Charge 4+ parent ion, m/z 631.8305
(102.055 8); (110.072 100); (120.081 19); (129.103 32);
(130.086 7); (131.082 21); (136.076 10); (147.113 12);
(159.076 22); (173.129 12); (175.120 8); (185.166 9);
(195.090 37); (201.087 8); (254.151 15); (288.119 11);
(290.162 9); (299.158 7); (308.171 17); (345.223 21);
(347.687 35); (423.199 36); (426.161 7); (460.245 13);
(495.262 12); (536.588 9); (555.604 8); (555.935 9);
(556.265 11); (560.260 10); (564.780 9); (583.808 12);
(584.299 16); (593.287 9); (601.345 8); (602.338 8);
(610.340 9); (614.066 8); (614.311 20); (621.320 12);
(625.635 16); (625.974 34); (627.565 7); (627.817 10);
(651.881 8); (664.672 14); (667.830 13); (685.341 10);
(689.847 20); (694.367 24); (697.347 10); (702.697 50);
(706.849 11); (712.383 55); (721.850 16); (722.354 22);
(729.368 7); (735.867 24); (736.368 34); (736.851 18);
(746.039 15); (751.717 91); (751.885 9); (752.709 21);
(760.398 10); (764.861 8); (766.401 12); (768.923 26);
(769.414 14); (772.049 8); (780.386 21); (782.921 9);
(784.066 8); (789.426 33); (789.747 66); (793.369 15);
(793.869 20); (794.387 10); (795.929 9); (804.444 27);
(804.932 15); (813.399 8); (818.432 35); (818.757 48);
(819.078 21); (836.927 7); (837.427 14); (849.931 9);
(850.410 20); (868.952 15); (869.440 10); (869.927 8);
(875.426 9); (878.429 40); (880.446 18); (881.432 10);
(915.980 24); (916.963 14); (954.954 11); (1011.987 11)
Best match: ASLFNTQRIDHLYRDPHDIGR
Conf.: very strong, 99%
Modifications: none
Formula: C110H170N36O33
Precursor error: +7.8 ppm
Explained intensity: 36%
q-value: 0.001
Measured neutral mass: 2523.293 Da
Peak labels: 110.072 [immonium H], 120.081 [immonium F], 131.082 [a2], 136.076 [immonium Y], 159.076 [b2], 175.120 [y1], 254.151 [b3-H2O], 299.158 [y5(2+)], 345.223 [y3], 347.687 [y6(2+)], 423.199 [internal HDIG], 460.245 [y4], 556.265 [y9-NH3(2+)], 564.780 [y9(2+)], 614.066 [y20(4+)], 614.311 [y20(4+)+i], 621.320 [y10(2+)], 627.565 [p-NH3(4+)], 627.817 [p-NH3(4+)+i], 664.672 [y16(3+)], 689.847 [y11(2+)], 694.367 [y6], 702.697 [y17(3+)], 751.717 [y18(3+)], 784.066 [b20(3+)], 818.432 [y20(3+)], 849.931 [b14-NH3(2+)], 915.980 [b15(2+)]

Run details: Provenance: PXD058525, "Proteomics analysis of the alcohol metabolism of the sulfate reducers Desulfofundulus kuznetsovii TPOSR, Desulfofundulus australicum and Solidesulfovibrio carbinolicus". The sample: material: cells; genotype: wild type; treatment: electron donor: ethanol; dose: 20 mM; medium: sulfate basal medium with cobalt and vitamin B12; time: mid-exponential phase. The sample was digested using trypsin. Acquired on Orbitrap Exploris 480 with HCD.